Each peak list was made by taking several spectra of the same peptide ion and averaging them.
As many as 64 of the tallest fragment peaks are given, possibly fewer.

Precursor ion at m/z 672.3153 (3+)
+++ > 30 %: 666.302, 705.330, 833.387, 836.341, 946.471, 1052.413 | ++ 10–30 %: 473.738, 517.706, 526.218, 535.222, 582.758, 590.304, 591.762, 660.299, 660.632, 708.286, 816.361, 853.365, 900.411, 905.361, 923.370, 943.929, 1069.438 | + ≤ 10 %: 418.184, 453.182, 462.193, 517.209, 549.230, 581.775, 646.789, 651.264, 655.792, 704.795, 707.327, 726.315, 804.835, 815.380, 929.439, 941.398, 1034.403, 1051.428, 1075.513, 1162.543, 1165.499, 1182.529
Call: QSVDHTGQSELQDSNIEK
Certainty: probable, 90%
Modifications: none
Bonds covered: 8 of 17
Residues the ladder does not order: V3-Q8, S14-K18
Annotated peaks: 833.39: y7+, 666.30: precursor-H2O+++, 705.33: y6+, 946.47: y8+, 836.34: b8-NH3+, 1052.41: b10-NH3+, 816.36: y7-NH3+, 590.30: y5+, 535.22: b10++, 526.22: b10-H2O++, 923.37: b9-NH3+, 1069.44: b10+, 473.74: y8++, 708.29: b7-NH3+, 591.76: b11++, 900.41: y16++, 853.37: b8+, 943.93: y17++, 582.76: b11-H2O++, 1162.54: y10+, 462.19: b9-NH3++, 418.18: b8-H2O++, 1075.51: y9+, 655.79: b12++, 1165.50: b11-NH3+, 581.78: y10++, 549.23: b5-H2O+, 646.79: b12-H2O++, 815.38: y7-H2O+, 704.80: b13-NH3++, 929.44: y8-NH3+, 804.84: b15-H2O++, 651.26: b6-NH3+, 1051.43: b10-H2O+, 1182.53: b11+

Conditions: This sample is of Zea mays origin. The experiment used CID for fragmentation.